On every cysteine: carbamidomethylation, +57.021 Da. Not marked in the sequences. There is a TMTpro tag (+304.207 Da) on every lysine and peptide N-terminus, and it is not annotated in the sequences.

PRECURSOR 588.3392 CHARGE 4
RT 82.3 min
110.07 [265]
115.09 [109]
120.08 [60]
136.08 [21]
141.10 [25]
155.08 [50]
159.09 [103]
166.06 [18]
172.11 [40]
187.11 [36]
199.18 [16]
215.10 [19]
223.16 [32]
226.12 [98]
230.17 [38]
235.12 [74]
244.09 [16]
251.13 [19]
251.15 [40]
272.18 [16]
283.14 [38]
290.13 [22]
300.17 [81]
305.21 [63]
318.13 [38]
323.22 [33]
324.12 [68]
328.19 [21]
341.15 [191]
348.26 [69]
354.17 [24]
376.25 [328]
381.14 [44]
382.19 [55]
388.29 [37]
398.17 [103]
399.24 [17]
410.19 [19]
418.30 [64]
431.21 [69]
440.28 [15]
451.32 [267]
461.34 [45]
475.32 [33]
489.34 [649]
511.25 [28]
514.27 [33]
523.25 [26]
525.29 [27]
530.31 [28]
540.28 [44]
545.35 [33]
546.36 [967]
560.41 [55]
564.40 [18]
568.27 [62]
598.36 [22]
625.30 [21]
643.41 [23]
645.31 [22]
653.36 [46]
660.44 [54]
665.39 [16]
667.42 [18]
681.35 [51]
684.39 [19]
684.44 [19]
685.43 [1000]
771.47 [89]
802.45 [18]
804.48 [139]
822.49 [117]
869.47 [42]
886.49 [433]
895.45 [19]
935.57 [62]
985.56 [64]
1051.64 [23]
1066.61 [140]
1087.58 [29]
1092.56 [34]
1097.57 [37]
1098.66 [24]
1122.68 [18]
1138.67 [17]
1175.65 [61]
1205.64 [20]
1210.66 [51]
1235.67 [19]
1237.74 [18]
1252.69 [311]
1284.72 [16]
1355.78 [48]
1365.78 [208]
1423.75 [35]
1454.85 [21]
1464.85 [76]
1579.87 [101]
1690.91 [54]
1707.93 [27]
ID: ALGPQDVLWMLHPHK
Probability: 0.99
PTMs: only the fixed ones
Molecular formula: C97[13C]14H174N24[15N]4O25S
Theoretical neutral mass: 2349.3277 Da
Share of listed intensity explained: 80%
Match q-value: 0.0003
From protein: Fucose kinase (Fcsk, A0ABK0LNN2)
Position in protein: 548-562
Protein's organism: Rattus norvegicus
Order taken from the database: P13-H14
Matched peaks: 110.07 = immonium H, 155.08 = internal-GP, 159.09 = immonium W, 187.11 = internal-DV-CO, 215.10 = internal-DV, 223.16 = internal-LH-CO, 226.12 = internal-PQ, 235.12 = internal-HP, 244.09 = internal-QD, 251.15 = internal-LH, 272.18 = internal-LW-CO, 283.14 = internal-GPQ, 290.13 = internal-WM-CO, 300.17 = internal-LW, 305.21 = tag ion, 318.13 = internal-WM, 328.19 = internal-DVL, 341.15 = internal-PQD, 348.26 = a1, 376.25 = b1, 382.19 = internal-MLH, 398.17 = internal-GPQD, 399.24 = internal-VLW, 431.21 = internal-LWM, 451.32 = y1, 461.34 = a2, 489.34 = b2, 514.27 = internal-DVLW, 525.29 = y6-NH3++, 546.36 = b3, 568.27 = internal-WMLH, 643.41 = b4, 667.42 = y3-H2O, 685.43 = y3, 771.47 = b5, 804.48 = y4-H2O, 822.49 = y4, 869.47 = b6-NH3, 886.49 = b6, 935.57 = y5, 985.56 = b7, 1066.61 = y6, 1235.67 = y7-NH3, 1252.69 = y7, 1284.72 = b9, 1365.78 = y8, 1464.85 = y9, 1579.87 = y10, 1690.91 = y11-NH3, 1707.93 = y11

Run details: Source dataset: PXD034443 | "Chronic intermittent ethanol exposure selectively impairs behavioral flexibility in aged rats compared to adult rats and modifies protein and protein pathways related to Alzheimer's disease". Sampled organism(s): Rattus norvegicus. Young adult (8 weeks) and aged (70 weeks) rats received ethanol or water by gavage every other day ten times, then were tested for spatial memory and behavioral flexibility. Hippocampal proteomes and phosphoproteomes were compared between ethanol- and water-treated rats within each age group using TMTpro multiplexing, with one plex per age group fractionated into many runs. Experimental condition: material: hippocampus; time: young adult (8 weeks old at start); tmt mix: ethanol gavage and water gavage rats; fraction: 20. The digesting enzyme was trypsin. Spectra from Q Exactive HF.